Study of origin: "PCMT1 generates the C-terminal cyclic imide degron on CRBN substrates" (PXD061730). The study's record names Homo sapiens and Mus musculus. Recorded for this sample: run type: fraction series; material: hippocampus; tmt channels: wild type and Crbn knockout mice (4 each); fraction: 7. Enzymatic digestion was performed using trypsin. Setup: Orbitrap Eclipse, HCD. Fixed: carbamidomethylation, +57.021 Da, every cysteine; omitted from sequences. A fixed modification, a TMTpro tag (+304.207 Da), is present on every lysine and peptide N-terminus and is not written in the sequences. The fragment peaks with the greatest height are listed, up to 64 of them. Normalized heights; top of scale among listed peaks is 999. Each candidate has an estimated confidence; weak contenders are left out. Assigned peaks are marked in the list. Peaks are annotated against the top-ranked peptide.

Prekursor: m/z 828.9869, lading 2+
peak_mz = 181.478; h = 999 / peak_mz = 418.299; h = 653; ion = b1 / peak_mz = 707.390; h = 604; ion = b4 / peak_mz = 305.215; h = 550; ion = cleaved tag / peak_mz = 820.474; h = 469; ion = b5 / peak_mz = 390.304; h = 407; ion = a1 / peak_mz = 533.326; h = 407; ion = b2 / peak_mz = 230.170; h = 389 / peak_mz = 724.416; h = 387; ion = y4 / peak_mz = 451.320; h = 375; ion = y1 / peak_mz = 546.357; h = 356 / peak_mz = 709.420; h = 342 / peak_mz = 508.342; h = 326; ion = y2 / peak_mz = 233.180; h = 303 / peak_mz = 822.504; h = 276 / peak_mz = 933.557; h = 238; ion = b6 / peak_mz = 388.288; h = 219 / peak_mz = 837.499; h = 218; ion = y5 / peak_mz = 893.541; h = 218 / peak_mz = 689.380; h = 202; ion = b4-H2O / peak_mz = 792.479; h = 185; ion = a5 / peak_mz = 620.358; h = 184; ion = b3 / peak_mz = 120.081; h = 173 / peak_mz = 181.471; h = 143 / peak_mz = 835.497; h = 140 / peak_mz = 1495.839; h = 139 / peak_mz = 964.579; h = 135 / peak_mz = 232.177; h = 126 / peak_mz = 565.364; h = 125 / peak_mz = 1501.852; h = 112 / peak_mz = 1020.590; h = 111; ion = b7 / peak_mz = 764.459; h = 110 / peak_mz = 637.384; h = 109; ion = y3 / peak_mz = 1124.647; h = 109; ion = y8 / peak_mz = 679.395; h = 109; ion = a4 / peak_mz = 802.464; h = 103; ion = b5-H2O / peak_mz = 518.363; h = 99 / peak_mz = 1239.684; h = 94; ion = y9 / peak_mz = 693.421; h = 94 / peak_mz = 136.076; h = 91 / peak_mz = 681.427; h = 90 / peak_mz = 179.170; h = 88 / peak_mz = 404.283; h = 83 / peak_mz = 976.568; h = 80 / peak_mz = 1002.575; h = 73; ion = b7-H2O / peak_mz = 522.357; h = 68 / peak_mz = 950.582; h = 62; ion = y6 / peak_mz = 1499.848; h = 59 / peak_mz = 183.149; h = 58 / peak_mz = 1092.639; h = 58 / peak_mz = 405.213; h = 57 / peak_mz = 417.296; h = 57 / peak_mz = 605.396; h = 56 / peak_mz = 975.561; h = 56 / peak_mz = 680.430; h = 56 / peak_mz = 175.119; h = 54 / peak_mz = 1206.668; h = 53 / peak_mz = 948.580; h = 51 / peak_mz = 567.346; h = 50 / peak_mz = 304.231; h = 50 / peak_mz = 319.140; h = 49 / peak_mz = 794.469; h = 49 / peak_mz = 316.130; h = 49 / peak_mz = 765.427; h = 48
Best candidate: LDSSIISEGK
Confidence in the match: very high
Calculated mass: 1655.9591 Da; Mass error: +0.1 ppm; Backbone bonds with an ion: 9 of 9; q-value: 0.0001; Neutral mass: 1655.959 Da; Order taken from the database: none